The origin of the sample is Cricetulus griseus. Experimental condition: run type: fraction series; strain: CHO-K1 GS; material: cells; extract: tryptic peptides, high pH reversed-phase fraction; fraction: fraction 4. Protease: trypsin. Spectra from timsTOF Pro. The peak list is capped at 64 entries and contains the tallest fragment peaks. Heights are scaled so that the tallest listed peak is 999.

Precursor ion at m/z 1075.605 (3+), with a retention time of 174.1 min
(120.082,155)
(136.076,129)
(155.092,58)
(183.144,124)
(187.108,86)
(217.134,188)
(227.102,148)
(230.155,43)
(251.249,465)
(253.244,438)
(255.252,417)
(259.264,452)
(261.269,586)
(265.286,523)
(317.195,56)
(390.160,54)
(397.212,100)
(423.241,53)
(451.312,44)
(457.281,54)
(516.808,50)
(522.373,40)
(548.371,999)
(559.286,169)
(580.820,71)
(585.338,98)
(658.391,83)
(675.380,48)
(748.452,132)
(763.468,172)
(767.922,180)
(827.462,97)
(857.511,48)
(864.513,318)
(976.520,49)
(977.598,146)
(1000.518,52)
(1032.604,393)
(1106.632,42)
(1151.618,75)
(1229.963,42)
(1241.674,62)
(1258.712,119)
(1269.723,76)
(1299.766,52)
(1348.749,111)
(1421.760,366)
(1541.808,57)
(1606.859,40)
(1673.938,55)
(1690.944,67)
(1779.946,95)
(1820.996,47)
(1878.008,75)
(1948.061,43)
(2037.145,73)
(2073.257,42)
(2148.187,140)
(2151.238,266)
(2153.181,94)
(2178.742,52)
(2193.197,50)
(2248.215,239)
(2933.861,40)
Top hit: (+304.21)-GSISVGNLPEYLPFVLQEITSQPK(+304.21), probability 99%
Modified residues: a TMTpro tag on the N-terminus and a TMTpro tag on K24
Molecular formula: C136[13C]14H240N30[15N]4O43
Calculated mass: 3223.7990 Da
Cleavages seen: 12 of 23
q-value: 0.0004
Peptide ends: one end was not made by the enzyme
Residues the ladder does not order: G1-V5, G6-L8, P9-E10, P13-V15, L16-Q17, S21-Q22
Fragment ions:
  120.082 immonium F
  136.076 immonium Y
  451.312 y1
  457.281 int(LPFV)
  548.371 y2
  585.338 int(PFVLQ)
  748.452 b5
  763.468 y4
  864.513 y5
  977.598 y6
  1032.604 b8
  1106.632 y7
  1241.674 b10-NH3
  1258.712 b10
  1421.760 b11
  1673.938 y12-NH3
  1690.944 y12
  1878.008 b15
  2193.197 y16
  2248.215 b18